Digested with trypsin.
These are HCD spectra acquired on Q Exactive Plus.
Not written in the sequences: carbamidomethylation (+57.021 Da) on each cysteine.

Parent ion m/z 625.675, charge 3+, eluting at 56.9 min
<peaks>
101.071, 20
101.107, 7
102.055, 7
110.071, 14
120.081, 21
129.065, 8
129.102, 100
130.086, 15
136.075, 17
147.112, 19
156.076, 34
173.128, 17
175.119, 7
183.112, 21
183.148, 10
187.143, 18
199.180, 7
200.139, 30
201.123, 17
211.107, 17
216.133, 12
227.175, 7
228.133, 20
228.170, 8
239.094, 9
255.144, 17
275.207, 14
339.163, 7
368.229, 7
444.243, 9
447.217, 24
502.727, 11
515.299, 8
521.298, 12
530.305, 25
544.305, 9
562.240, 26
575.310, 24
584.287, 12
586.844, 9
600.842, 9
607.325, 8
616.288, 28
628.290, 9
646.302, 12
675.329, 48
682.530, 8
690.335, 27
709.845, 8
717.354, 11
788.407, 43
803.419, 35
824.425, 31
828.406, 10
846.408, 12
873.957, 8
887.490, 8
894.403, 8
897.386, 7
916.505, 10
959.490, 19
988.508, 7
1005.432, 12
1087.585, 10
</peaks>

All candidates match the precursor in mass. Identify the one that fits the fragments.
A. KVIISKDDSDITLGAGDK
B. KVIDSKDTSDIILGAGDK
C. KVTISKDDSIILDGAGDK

It is C, KVTISKDDSIILDGAGDK. For the b and y ions, the match counts are 5 for A, 7 for B and 14 for C.

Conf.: 95%
Ion assignments:
ion	m/z
a1	101.107
y1-H2O	129.102
y1-NH3	130.086
y1	147.112
b2	228.170
b8(2+)	444.243
y5	447.217
b10(2+)	544.305
y6	562.240
b11(2+)	600.842
y7	675.329
y14(2+)	717.354
y8	788.407
y16(2+)	824.425
y17(2+)	873.957
b8	887.490
b10	1087.585